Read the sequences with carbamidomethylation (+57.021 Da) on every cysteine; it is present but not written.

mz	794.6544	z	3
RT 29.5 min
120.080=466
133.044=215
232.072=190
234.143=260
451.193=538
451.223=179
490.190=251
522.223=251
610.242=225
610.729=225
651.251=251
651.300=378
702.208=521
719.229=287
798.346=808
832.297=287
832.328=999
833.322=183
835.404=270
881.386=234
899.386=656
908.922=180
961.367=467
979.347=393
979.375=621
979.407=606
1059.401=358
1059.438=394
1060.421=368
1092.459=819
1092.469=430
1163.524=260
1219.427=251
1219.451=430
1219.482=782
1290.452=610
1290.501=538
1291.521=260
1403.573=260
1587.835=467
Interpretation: QEDCGELFIACCTFEAGCSK
Confidence: firm, 99%
Modifications: only the fixed ones | Share of listed intensity explained: 53% | Precursor neutral mass: 2380.941 Da
Fragment matches:
b7: 832.328
y7: 798.346
y8: 899.386
b8: 979.375
y4: 451.193
y11: 1290.501
b6-NH3: 702.208
b8-H2O: 961.367
immonium F: 120.080
b9: 1092.469
y10: 1219.451
y9: 1059.438
b6: 719.229
y2: 234.143
b10: 1163.524
y12: 1403.573
y8-H2O: 881.386
y10++: 610.242
immonium C(cam): 133.044

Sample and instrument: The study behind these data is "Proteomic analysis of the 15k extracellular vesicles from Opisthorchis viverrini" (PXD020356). Source organism: Opisthorchis viverrini. Experimental condition: material: extracellular vesicles pelleting at 15,000 g (microvesicles); extract: EV cargo (luminal) proteins. Enzyme: trypsin. Analysis was carried out on TripleTOF 6600.